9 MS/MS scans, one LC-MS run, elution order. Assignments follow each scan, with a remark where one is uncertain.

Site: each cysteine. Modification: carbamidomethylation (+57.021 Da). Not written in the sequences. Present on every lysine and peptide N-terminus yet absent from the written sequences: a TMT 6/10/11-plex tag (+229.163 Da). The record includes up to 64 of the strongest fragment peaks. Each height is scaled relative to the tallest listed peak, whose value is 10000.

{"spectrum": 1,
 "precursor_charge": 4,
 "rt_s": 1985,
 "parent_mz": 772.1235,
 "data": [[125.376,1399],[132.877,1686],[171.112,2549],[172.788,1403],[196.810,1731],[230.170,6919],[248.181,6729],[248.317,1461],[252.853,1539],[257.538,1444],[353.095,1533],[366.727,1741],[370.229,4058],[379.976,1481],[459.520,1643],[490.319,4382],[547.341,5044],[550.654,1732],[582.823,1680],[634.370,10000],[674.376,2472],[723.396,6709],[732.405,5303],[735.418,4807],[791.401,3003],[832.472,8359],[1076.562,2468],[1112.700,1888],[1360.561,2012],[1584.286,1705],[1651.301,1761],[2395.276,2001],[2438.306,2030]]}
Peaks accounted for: 490.319 = y(3); 547.341 = y(4); 634.370 = y(5); 735.418 = y(6); 832.472 = y(7); 674.376 = b(4); 582.823 = b(9)-98(2+); 791.401 = b(13)-98(2+); 230.170 = tag ion
Peptide call: RSSNPPARS[+79.9663]QSSDTEQQSPTSGGGK picked at isotope +1 65% or RSSNPPARSQSS[+79.9663]DTEQQSPTSGGGK picked at isotope +1 5% or RSSNPPARSQS[+79.9663]SDTEQQSPTSGGGK picked at isotope +1 5% or another sequence or form 25%
The fragments leave the site open.

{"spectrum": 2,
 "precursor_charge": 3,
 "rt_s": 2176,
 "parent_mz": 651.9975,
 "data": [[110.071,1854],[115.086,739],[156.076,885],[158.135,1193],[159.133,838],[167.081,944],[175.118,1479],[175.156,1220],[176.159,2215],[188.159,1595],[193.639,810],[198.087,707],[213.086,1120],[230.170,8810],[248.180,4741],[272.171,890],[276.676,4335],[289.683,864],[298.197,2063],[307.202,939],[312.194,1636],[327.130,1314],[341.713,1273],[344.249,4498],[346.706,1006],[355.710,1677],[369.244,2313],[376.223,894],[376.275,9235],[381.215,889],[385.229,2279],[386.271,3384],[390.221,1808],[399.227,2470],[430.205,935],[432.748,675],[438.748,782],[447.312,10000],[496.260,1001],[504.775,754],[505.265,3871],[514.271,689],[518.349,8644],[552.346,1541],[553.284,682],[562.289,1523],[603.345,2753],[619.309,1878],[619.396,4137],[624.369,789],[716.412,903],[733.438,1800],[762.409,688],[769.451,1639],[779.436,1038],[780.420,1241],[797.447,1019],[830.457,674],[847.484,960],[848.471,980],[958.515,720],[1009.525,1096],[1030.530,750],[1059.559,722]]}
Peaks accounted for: 376.275 = y(1); 447.312 = y(2); 518.349 = y(3); 619.396 = y(4); 733.438 = y(5); 847.484 = y(6); 1059.559 = y(8); 386.271 = b(1); 193.639 = b(1)(2+); 716.412 = y(5)-17; 830.457 = y(6)-17; 552.346 = b(3)-18; 276.676 = b(3)-18(2+); 624.369 = b(4)-17; 312.194 = b(4)-18(2+); 355.710 = b(5)-98(2+); 797.447 = b(6)-98; 399.227 = b(6)-98(2+); 1009.525 = b(8)-98; 505.265 = b(8)-98(2+); 562.289 = b(9)-98(2+); 619.309 = b(10)-98(2+); 213.086 = int PN[+0.9840]; 327.130 = int PN[+0.9840]N; 230.170 = tag ion
Peptide call: RPSAS[+79.9663]SPN[+0.9840]NNTAAK 90%
Calculated mass: 1952.9723 Da

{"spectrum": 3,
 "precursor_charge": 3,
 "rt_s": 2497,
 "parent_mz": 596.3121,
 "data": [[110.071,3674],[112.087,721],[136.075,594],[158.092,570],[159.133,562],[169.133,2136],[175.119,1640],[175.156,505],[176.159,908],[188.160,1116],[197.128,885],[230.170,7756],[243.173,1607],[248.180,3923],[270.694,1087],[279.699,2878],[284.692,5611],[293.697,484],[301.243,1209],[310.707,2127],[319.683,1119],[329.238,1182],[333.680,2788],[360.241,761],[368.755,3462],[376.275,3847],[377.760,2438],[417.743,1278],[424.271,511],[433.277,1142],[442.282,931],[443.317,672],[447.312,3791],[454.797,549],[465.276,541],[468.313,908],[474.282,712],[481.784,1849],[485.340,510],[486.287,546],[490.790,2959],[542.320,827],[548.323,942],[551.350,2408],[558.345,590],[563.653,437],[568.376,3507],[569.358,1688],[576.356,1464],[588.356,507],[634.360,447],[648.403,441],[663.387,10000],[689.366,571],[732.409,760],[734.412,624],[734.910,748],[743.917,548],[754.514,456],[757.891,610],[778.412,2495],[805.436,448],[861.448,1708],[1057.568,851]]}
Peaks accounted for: 376.275 = y(1); 447.312 = y(2); 576.356 = y(3); 663.387 = y(4); 778.412 = y(5); 329.238 = b(1); 485.340 = b(2); 243.173 = b(2)(2+); 333.680 = b(3)(2+); 558.345 = y(3)-18; 861.448 = y(6)-64; 1057.568 = y(8)-64; 468.313 = b(2)-17; 568.376 = b(3)-98; 284.692 = b(3)-98(2+); 301.243 = a(1); 563.653 = precursor-98(3+); 112.087 = imm R-17; 230.170 = tag ion
Peptide call: VRT[+79.9663]PVM[+15.9949]N[+0.9840]SEAK 85% or another sequence or form 15%
Calculated mass: 1785.9102 Da

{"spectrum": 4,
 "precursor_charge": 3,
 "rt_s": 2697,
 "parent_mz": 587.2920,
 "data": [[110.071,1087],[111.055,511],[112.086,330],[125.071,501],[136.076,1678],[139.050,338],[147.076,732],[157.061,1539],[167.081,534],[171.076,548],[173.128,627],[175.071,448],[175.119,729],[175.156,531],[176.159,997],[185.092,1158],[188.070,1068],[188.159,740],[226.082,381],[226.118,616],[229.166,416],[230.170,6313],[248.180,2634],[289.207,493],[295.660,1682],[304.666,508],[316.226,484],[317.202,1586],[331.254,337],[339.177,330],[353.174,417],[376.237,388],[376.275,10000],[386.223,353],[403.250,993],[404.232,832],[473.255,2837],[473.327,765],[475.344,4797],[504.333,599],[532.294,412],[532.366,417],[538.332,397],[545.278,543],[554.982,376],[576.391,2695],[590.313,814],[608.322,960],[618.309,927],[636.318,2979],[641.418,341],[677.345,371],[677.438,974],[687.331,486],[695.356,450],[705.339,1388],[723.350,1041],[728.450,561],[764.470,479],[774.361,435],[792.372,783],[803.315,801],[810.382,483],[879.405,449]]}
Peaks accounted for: 376.275 = y(1); 475.344 = y(2); 576.391 = y(3); 677.438 = y(4); 764.470 = y(5); 317.202 = b(1); 404.232 = b(2); 386.223 = b(2)-18; 473.255 = b(3)-98; 636.318 = b(4)-98; 723.350 = b(5)-98; 803.315 = b(5)-18; 810.382 = b(6)-98; 289.207 = a(1); 376.237 = a(2); 147.076 = int SS-28; 157.061 = int SS-18; 175.071 = int SS; 136.076 = imm Y; 230.170 = tag ion
Peptide call: SSS[+79.9663]YSSSSTTVK picked at isotope +1 90%
Calculated mass: 1757.8490 Da

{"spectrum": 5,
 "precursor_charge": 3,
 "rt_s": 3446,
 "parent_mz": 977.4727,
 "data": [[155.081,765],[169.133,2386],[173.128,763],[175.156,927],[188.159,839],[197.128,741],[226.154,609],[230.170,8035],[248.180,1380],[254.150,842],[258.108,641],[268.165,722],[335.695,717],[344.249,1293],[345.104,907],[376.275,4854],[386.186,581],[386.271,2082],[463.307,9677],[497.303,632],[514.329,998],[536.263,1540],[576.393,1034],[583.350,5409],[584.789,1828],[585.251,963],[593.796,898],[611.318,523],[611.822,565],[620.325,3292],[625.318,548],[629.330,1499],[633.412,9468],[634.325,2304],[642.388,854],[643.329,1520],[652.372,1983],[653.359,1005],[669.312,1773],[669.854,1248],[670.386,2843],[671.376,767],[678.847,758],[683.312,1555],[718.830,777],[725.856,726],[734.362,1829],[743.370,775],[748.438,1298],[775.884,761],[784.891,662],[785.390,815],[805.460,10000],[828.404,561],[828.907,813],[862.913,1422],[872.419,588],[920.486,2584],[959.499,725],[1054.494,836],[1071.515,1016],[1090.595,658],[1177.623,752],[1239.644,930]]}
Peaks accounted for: 376.275 = y(1); 463.307 = y(2); 576.393 = y(3); 633.412 = y(4); 748.438 = y(5); 805.460 = y(6); 386.271 = b(1); 514.329 = b(2); 585.251 = b(8)(2+); 683.312 = b(10)(2+); 718.830 = b(11)(2+); 959.499 = y(8)-17; 497.303 = b(2)-17; 583.350 = b(3)-18; 670.386 = b(4)-98; 335.695 = b(4)-98(2+); 1071.515 = b(8)-98; 536.263 = b(8)-98(2+); 584.789 = b(9)-98(2+); 634.325 = b(10)-98(2+); 734.362 = b(12)-98(2+); 784.891 = b(13)-98(2+); 828.404 = b(14)-98(2+); 155.081 = int GP; 169.133 = int PV-28; 197.128 = int PV; 254.150 = int GPV; 268.165 = int PVA; 230.170 = tag ion; 785.390 = b(13)-98(2+)+i; 828.907 = b(14)-98(2+)+i
Peptide call: RQSS[+79.9663]PSCGPVAETSSIGNGDGISK picked at isotope +1 60% or RQS[+79.9663]SPSCGPVAETSSIGNGDGISK picked at isotope +1 35%
The fragments leave the site open.

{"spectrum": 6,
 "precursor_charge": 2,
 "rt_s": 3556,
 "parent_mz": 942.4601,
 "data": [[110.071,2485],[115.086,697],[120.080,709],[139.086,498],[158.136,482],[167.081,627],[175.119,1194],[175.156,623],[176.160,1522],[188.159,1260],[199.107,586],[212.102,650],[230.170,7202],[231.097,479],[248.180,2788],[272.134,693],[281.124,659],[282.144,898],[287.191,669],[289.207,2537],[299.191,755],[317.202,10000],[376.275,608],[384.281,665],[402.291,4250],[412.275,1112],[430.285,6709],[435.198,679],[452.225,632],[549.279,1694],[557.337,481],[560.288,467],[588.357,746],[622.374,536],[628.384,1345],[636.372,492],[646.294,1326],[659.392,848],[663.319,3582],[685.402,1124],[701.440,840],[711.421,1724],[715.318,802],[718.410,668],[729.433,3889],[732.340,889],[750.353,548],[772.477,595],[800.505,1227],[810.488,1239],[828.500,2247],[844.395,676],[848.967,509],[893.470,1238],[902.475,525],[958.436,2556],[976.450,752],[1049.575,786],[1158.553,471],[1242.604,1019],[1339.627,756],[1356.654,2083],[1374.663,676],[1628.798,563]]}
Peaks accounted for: 452.225 = y(3); 663.319 = y(5); 317.202 = b(1); 430.285 = b(2); 628.384 = b(4); 729.433 = b(5); 828.500 = b(6); 272.134 = y(2)-17; 435.198 = y(3)-17; 646.294 = y(5)-17; 732.340 = y(6)-98; 958.436 = y(8)-98; 1158.553 = y(10)-98; 1356.654 = y(12)-98; 412.275 = b(2)-18; 711.421 = b(5)-18; 810.488 = b(6)-18; 289.207 = a(1); 402.291 = a(2); 701.440 = a(5); 800.505 = a(6); 893.470 = precursor-98(2+); 199.107 = int PT; 212.102 = int PN; 230.170 = tag ion
Peptide call: SLPTTVPES[+79.9663]PNYRN 99%
Calculated mass: 1882.9029 Da
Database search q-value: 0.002

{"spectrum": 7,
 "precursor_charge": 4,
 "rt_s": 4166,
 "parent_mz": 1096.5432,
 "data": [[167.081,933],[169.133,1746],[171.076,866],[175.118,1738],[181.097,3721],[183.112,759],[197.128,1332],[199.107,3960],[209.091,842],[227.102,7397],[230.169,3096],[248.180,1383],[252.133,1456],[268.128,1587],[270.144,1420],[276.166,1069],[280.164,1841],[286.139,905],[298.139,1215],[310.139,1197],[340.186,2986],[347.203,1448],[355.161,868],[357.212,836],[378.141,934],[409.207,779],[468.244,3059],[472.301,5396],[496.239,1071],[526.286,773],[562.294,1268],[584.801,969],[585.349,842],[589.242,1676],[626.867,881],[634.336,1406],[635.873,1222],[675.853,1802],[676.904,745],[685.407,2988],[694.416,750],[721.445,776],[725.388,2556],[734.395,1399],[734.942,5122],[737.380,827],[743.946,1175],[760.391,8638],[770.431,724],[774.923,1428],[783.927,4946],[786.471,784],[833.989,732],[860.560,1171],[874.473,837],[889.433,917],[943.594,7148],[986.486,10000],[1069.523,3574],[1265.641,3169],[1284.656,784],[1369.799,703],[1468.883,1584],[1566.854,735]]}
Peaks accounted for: 175.118 = y(1); 276.166 = y(2); 347.203 = y(3); 562.294 = y(5); 760.391 = y(7); 889.433 = y(8); 986.486 = y(9); 860.560 = b(4); 634.336 = b(7)(2+); 734.395 = b(9)(2+); 1566.854 = b(10); 783.927 = b(10)(2+); 1069.523 = y(10)-98; 584.801 = y(11)-98(2+); 1265.641 = y(12)-98; 943.594 = b(5)-98; 472.301 = b(5)-98(2+); 585.349 = b(7)-98(2+); 635.873 = b(8)-98(2+); 675.853 = b(8)-18(2+); 1369.799 = b(9)-98; 685.407 = b(9)-98(2+); 725.388 = b(9)-18(2+); 1468.883 = b(10)-98; 734.942 = b(10)-98(2+); 774.923 = b(10)-18(2+); 833.989 = b(12)-98(2+); 874.473 = b(12)-17(2+); 169.133 = int VP-28; 181.097 = int PT-18; 197.128 = int VP; 199.107 = int PT; 209.091 = int PE-18; 227.102 = int PE; 252.133 = int PTA-18; 268.128 = int PST-18; 270.144 = int PTA; 286.139 = int PST; 298.139 = int APE; 340.186 = int PEL; 378.141 = int PVT[+79.9663]; 468.244 = int PELQ; 496.239 = int PTAPE; 526.286 = int PETVV; 589.242 = int PSTSTD; 230.169 = tag ion
Peptide call: SSVKT[+79.9663]PETVVPTAPELQPSTSTDQPVT[+79.9663]PEPTSQATR picked at isotope +1 75% or another sequence or form 25%

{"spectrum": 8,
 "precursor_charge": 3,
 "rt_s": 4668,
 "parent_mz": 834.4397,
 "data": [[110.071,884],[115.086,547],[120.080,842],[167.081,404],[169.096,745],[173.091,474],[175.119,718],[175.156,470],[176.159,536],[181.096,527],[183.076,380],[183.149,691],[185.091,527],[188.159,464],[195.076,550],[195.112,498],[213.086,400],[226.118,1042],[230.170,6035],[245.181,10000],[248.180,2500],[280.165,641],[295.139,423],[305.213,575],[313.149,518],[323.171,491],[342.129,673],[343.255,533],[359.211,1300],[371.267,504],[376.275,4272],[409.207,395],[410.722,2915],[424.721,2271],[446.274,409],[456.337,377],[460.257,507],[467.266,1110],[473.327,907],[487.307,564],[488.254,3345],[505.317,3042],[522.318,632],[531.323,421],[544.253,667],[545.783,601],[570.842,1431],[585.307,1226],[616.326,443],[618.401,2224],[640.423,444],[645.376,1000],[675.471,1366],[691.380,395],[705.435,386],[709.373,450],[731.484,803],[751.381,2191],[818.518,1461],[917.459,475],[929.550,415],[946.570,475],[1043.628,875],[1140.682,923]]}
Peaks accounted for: 376.275 = y(1); 505.317 = y(2); 618.401 = y(3); 731.484 = y(4); 818.518 = y(5); 946.570 = y(6); 1043.628 = y(7); 522.318 = y(7)(2+); 1140.682 = y(8); 570.842 = y(8)(2+); 359.211 = b(1); 488.254 = b(2); 585.307 = b(3); 487.307 = y(2)-18; 929.550 = y(6)-17; 751.381 = b(5)-98; 460.257 = a(2); 295.139 = int PQS-18; 313.149 = int PQS; 323.171 = int PPQ; 230.170 = tag ion
Peptide call: EEPPS[+79.9663]PIEATPPQSLLEK picked at isotope +1 99%
Calculated mass: 2499.2915 Da

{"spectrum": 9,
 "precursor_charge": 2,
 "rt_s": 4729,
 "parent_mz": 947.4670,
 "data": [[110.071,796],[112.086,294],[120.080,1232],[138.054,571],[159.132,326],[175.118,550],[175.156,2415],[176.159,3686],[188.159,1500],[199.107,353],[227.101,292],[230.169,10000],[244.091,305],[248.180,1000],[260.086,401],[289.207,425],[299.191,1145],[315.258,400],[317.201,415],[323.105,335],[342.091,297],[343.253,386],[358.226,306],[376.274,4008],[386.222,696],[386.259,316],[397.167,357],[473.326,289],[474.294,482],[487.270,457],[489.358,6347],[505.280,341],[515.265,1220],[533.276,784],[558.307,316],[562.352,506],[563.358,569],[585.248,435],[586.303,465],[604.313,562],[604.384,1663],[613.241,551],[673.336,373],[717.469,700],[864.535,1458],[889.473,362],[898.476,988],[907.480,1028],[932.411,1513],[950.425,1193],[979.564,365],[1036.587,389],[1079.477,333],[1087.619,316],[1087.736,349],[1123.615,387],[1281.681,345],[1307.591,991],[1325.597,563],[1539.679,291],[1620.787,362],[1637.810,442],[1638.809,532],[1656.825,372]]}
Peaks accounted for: 376.274 = y(1); 489.358 = y(2); 604.384 = y(3); 717.469 = y(4); 864.535 = y(5); 979.564 = y(6); 1036.587 = y(7); 1123.615 = y(8); 1281.681 = y(10); 397.167 = b(1); 613.241 = b(3); 386.222 = b(2)-98; 515.265 = b(3)-98; 586.303 = b(4)-98; 673.336 = b(5)-98; 932.411 = b(8)-98; 1079.477 = b(9)-98; 1307.591 = b(11)-98; 585.248 = a(3); 898.476 = precursor-98(2+); 260.086 = int SGD; 120.080 = imm F; 230.169 = tag ion
Peptide call: S[+79.9663]SEASSGDFLDLK 60% or SS[+79.9663]EASSGDFLDLK 30%
The fragments leave the site open.

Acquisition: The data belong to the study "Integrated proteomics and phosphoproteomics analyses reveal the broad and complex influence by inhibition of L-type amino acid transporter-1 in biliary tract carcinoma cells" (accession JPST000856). The sample originates from Homo sapiens. Conditions of this sample: strain: KKU-213; material: biliary tract cancer cells; extract: IMAC phosphopeptide enrichment. Digestion of the proteins employed trypsin. The experiment used Q Exactive as its mass spectrometer.